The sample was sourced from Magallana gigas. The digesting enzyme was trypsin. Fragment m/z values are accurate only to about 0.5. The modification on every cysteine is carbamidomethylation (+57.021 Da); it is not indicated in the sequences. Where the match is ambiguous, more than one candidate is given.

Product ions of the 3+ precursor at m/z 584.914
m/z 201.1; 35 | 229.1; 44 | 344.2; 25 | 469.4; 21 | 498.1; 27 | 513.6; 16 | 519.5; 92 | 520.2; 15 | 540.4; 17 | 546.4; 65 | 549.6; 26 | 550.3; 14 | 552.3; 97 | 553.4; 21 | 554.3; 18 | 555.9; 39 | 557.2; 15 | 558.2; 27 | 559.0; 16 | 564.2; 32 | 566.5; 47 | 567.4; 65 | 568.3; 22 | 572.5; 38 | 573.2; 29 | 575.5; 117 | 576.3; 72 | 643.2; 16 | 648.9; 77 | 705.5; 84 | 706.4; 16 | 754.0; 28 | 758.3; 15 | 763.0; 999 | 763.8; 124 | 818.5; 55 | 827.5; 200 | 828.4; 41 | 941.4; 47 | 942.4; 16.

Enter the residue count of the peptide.
Number of residues: 15.

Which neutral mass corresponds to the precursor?
The m/z less the proton mass (1.00728), all multiplied by 3, is 1751.720 Da.

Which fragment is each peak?
564.2	y5
469.4	y8++
648.9	y11++
705.5	y12++
763.0	y13++
827.5	y14++
552.3	y14+++
229.1	b2
754.0	y13-H2O++
818.5	y14-H2O++
201.1	a2

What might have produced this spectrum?
VEDLDEDEEDDSKSK, 99%

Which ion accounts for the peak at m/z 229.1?
m/z 229.1 is labelled b2, which refers to the first 2 residues (VE), charge 1+.

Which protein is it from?
Histidine kinase/HSP90-like ATPase domain-containing protein (A0A8W8HTP1), residues 271 to 285 (other genes whose proteins hold it: 5).